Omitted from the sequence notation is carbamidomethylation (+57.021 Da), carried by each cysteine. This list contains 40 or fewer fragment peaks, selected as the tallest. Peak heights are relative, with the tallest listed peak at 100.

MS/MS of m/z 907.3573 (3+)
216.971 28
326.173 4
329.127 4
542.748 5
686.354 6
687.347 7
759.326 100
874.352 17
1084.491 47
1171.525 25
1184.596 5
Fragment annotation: y6 = 759.326, y7 +D = 874.352, y9 +PL = 1084.491, y9++ = 542.748, y10 +S = 1171.525, PLD internal = 326.173
Likeliest peptide: EGYGEM[Oxidation]SCISCCVSPLDPENEDR [0.60]
Precursor neutral mass: 2719.050 Da

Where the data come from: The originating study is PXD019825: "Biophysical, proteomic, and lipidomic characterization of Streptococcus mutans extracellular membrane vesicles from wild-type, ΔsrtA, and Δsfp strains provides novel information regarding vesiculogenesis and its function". The biological source of the sample is Streptococcus mutans serotype C. Streptococcus mutans wild type and deletion mutants of sortase A and the 4'-phosphopantetheinyl transferase Sfp were compared. These runs are the proteomes of cytoplasmic membrane preparations from each strain. The design tests how the gene deletions change the membrane proteome. Conditions of this sample: material: cytoplasmic membrane; medium: Terleckyj defined medium; genotype: sfp deletion. Protein cleavage by trypsin. Which instrument? Q Exactive HF.